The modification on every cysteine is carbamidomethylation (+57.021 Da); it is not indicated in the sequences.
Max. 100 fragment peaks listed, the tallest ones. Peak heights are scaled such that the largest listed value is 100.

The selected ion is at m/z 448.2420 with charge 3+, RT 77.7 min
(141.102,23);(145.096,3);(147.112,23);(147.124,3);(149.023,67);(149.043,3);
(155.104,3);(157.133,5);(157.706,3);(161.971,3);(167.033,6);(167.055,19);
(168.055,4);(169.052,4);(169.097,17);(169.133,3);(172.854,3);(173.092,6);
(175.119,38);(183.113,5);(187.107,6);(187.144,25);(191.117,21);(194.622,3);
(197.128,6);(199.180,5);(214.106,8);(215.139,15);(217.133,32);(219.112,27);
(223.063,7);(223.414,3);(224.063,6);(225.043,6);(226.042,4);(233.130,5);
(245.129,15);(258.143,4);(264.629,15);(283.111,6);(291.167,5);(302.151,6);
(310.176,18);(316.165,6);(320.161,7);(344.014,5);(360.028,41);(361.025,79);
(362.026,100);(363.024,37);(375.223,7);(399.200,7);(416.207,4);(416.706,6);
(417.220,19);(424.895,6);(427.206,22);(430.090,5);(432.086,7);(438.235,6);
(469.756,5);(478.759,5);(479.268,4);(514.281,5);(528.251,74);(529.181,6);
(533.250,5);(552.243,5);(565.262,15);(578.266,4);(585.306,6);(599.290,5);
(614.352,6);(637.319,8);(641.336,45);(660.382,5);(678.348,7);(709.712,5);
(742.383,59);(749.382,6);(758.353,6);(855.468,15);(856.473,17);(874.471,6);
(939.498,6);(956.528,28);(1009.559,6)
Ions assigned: 175.119 y(1) +R, 427.206 y(3) +HD, 214.106 y(3)++, 528.251 y(4) +T, 264.629 y(4)++, 641.336 y(5) +I, 742.383 y(6) +T, 855.468 y(7) +L, 478.759 y(8)++ +T, 514.281 y(9)++ +A, 169.097 b(2) +AP, 316.165 b(3) +F, 469.756 y(8)-H2O++, 141.102 a(2), 302.151 int. FAT-H2O, 320.161 int. FAT
Sequence: APFATLTITHDR 0.99
Mods: none | Molecular formula: C60H95N17O18 | Calculated monoisotopic mass: 1341.7041 Da | Mass error: +0.1 ppm | Explained intensity: 29% | Backbone bonds with an ion: 9 of 11 | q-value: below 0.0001 | Protein match: ABC transporter ATP-binding protein (B9G79_13625, A0A1Z3NAS3) | Location: 167-178 | Stretches of unproven order: A1-P2, H10-D11

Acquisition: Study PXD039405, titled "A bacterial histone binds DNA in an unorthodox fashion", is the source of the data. The sample: organism: Bdellovibrio bacteriovorus; material: cells; extract: whole cell extract; method: Q Exactive, HCD, 120 min gradient. Proteins were cut into peptides with trypsin. The fragments were produced by HCD.